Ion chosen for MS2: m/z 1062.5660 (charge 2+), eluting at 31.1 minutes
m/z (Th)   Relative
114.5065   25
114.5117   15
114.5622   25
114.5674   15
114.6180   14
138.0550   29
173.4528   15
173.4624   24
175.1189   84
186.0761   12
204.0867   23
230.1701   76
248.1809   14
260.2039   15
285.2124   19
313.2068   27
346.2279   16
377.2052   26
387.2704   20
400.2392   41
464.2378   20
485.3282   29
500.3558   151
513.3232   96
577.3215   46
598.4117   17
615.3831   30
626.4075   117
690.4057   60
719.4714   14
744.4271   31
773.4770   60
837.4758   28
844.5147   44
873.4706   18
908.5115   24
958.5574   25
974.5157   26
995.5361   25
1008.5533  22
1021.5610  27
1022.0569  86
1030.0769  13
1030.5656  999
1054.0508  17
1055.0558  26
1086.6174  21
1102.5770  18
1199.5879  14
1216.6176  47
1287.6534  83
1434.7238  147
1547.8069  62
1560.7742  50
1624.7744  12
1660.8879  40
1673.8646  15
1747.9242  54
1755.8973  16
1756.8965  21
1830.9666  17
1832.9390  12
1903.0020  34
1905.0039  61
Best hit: (+229.16)-M(+15.99)SLIFANQTEEDILVR
Match probability: 99%
Monoisotopic mass: 2123.1135 Da
Intensity explained: 79%
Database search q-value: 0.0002
Protein match: NADH-cytochrome b5 reductase 2 (CYB5R2, Q6BCY4)
Species: Homo sapiens
Order not fixed by the main ion series: L14-V15
Identified fragments:
175.1189 → y1
230.1701 → whole tag
377.2052 → b1
387.2704 → y3
400.2392 → b2-CH4SO
464.2378 → b2
500.3558 → y4
513.3232 → b3-CH4SO
577.3215 → b3
615.3831 → y5
626.4075 → b4-CH4SO
690.4057 → b4
744.4271 → y6
773.4770 → b5-CH4SO
837.4758 → b5
844.5147 → b6-CH4SO
873.4706 → y7
908.5115 → b6
958.5574 → b7-CH4SO
974.5157 → y8
1030.5656 → p-CH4SO^2
1054.0508 → p-NH3^2
1086.6174 → b8-CH4SO
1102.5770 → y9
1199.5879 → y10-NH3
1216.6176 → y10
1287.6534 → y11
1434.7238 → y12
1547.8069 → y13
1560.7742 → b12-CH4SO
1624.7744 → b12
1660.8879 → y14
1673.8646 → b13-CH4SO
1747.9242 → y15
1832.9390 → b14-H2O

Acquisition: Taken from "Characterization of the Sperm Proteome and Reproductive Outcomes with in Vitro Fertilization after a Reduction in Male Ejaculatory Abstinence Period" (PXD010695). Organism: Homo sapiens. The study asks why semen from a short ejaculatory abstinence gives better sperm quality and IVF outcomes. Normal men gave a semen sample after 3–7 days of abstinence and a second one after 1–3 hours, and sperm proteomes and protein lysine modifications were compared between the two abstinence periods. Experimental condition: material: sperm from semen; clinical group: normal. Proteolytic enzyme: trypsin. The spectra come from Orbitrap Fusion, and fragmentation was by HCD.